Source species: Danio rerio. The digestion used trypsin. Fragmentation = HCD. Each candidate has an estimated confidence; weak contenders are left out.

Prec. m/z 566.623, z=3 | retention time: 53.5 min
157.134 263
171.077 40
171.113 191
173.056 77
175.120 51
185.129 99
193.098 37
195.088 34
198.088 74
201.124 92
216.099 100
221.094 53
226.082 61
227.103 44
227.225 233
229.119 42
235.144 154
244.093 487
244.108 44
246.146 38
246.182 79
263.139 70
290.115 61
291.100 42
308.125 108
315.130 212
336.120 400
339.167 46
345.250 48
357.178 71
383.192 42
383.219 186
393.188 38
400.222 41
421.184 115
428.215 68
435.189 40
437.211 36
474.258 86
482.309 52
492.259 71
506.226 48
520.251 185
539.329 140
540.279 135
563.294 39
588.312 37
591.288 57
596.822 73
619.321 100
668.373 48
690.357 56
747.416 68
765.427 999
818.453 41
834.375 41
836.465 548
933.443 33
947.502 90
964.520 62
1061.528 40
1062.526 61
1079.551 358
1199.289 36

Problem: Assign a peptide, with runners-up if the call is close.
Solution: DGYVALN[Deamidated]QAPEGHVVK (high); alternatively DGYVALNQ[Deamidated]APEGHVVK (very low)

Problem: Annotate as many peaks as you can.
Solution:
ion	m/z
y2	246.182
y3	345.250
y4	482.309
y5	539.329
y6	668.373
y7	765.427
y7^2+	383.219
y8	836.465
y9	964.520
y10	1079.551
y10^2+	540.279
y11^2+	596.822
b2	173.056
b3	336.120
b4	435.189
b5	506.226
y7-H2O	747.416
y8-H2O	818.453
y9-NH3	947.502
y10-NH3	1062.526
y11-NH3^2+	588.312
a3	308.125
int. AL-CO	157.134
int. VA	171.113
int. AL	185.129
int. GY-CO	193.098
int. GH	195.088
int. LN[Deamidated]-CO	201.124
int. N[Deamidated]Q-CO	216.099
int. GY	221.094
int. PE	227.103
int. LN[Deamidated]	229.119
int. YV-CO	235.144
int. N[Deamidated]Q	244.093
int. YV	263.139
int. N[Deamidated]QA	315.130
int. LN[Deamidated]Q	357.178
int. PEGH	421.184
int. ALN[Deamidated]Q	428.215
int. PEGHV	520.251
int. PEGHVV	619.321

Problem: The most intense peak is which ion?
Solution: Ion: y7. m/z: 765.427. Corresponds to the last 7 residues (PEGHVVK), charge 1+.

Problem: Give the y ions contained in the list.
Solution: y2, y3, y4, y5, y6, y7, y8, y9, y10 and y11.